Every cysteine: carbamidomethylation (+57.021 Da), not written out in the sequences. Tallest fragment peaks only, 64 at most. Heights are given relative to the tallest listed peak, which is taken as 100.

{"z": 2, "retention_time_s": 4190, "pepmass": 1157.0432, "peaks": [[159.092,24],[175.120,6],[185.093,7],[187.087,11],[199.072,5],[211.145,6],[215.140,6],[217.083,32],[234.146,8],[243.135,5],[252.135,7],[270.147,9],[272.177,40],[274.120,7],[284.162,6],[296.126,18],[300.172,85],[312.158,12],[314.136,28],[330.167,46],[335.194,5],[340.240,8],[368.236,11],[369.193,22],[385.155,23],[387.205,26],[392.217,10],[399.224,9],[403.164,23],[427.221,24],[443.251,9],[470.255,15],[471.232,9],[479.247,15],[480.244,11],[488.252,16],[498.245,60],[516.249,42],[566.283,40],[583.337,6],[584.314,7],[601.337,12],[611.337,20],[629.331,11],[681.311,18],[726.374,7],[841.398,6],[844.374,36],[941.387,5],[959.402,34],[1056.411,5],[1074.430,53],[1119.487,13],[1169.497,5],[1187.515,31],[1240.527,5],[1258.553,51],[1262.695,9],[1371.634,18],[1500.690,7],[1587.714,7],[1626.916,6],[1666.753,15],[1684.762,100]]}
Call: LWSEIPSEIAIDDYDSSGTSK
ID confidence: 99%
Precursor mass error: +1.0 ppm | Matched intensity: 80% | Bond coverage: 18 of 20 | Protein match: Inositol 1,4,5-trisphosphate receptor (ITPR1, A0A6J2CFP8) | Species: Zalophus californianus | Neutral mass: 2312.072 Da
Ion assignments:
* 159.092 = W immonium
* 185.093 = internal PS
* 199.072 = internal SE-H2O
* 211.145 = internal IP
* 215.140 = internal EI-CO
* 217.083 = internal SE
* 234.146 = y2
* 243.135 = internal EI
* 272.177 = a2
* 274.120 = internal WS
* 296.126 = internal PSE-H2O
* 300.172 = b2
* 312.158 = internal SEI-H2O
* 314.136 = internal PSE
* 330.167 = internal SEI
* 335.194 = y3
* 369.193 = b3-H2O
* 385.155 = internal WSE-H2O
* 387.205 = b3
* 392.217 = y4
* 403.164 = internal WSE
* 427.221 = internal SEIP
* 479.247 = y5
* 488.252 = a4
* 516.249 = b4
* 566.283 = y6
* 601.337 = a5
* 629.331 = b5
* 681.311 = y7
* 844.374 = y8
* 941.387 = y9-H2O
* 959.402 = y9
* 1056.411 = y10-H2O
* 1074.430 = y10
* 1169.497 = y11-H2O
* 1187.515 = y11
* 1258.553 = y12
* 1371.634 = y13
* 1500.690 = y14
* 1587.714 = y15
* 1666.753 = y16-H2O
* 1684.762 = y16

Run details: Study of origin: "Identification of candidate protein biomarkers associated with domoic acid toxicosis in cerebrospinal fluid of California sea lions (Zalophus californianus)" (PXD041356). The sample was prepared from Zalophus californianus. Digested with trypsin. Which instrument? Orbitrap Fusion Lumos.